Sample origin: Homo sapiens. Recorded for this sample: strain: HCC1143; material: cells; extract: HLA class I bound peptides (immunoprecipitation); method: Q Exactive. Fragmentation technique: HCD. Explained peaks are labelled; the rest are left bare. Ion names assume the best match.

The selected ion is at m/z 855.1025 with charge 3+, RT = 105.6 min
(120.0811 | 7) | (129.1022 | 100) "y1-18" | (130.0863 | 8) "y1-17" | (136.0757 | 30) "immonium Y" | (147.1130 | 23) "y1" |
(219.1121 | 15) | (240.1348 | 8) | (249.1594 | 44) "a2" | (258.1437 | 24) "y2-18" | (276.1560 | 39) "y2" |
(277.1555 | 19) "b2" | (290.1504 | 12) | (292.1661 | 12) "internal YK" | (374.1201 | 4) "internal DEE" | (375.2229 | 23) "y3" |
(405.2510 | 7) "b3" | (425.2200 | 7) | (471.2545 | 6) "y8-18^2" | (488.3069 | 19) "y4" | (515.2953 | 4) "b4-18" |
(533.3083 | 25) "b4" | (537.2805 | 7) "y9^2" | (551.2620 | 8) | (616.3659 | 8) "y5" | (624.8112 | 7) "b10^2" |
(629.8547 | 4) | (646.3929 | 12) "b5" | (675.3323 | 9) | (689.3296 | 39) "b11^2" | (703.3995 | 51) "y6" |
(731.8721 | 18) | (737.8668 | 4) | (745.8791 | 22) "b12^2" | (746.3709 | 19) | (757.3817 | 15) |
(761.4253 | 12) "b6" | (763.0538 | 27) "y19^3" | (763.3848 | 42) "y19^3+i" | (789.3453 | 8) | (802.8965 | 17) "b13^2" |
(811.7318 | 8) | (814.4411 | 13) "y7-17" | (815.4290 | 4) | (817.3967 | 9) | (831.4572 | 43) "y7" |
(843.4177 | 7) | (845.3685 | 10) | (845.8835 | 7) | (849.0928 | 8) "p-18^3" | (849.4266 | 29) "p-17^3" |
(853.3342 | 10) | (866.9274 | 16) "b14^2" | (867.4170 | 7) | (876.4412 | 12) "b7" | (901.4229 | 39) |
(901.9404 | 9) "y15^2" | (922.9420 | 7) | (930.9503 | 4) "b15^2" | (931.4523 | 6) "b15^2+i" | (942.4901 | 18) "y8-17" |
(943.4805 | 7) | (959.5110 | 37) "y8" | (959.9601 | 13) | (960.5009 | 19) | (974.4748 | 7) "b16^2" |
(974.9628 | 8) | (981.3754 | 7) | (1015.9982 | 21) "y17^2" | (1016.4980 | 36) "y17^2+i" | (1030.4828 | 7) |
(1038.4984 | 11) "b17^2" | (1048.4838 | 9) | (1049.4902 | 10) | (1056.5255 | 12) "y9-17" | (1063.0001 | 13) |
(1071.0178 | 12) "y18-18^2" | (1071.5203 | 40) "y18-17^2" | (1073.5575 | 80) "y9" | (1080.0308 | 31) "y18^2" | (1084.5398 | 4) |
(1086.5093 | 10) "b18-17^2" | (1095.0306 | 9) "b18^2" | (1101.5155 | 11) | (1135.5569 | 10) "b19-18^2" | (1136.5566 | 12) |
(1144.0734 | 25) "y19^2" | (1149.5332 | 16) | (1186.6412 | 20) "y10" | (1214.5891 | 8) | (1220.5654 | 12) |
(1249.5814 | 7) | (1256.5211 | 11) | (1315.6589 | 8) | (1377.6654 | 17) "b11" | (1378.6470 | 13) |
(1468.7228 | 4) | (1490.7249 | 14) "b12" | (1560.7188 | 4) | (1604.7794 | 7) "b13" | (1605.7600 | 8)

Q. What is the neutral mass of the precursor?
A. The value is 2562.286 Da, the product of (m/z − 1.00728) and 3.

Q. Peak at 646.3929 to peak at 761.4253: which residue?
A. Delta = 115.0324; match: aspartate (D) (residue mass 115.0269).

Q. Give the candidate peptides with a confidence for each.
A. LYKQLDDKDEEINQQSQLVEK (99%)